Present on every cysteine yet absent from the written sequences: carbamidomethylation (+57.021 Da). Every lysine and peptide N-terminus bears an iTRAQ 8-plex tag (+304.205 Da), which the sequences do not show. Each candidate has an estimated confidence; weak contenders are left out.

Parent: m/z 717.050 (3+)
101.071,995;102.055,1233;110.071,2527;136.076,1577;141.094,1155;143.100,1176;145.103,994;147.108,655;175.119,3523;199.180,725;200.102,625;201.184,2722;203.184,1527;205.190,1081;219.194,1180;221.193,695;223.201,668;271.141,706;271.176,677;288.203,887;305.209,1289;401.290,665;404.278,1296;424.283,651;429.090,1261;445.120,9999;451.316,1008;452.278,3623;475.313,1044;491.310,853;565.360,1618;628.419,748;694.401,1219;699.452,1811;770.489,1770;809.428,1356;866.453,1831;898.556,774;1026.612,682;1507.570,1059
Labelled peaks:
175.12 → y1+
288.20 → y2+
401.29 → y3+
628.42 → y5+
699.45 → y6+
770.49 → y7+
898.56 → y8+
1026.61 → y9+
452.28 → b1+
565.36 → b2+
694.40 → b3+
809.43 → b4+
866.45 → b5+
271.18 → y2-NH3+
424.28 → a1+
271.14 → internal-QAA
101.07 → imm. Q
102.06 → imm. E
305.21 → tag ion
Hits:
1. FLEDGPCQQAAQVLIR (99%)
Modifications: only the fixed ones
Chemical formula: C87[13C]7H153N26[15N]O28S
Calculated monoisotopic mass: 2148.1304 Da
Intensity explained: 44%
Cleavages seen: 13 of 15
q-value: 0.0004
Protein match: Pleckstrin homology domain interacting protein (Phip, F1M3B3)
Position in protein: 22-37
Neutral mass: 2148.128 Da

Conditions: Sample source (organism): Rattus rattus. Conditions of this sample: material: INS-1E insulinoma cells; strain: INS-1E. The peptides result from digestion with trypsin. Setup: LTQ Orbitrap Velos, HCD.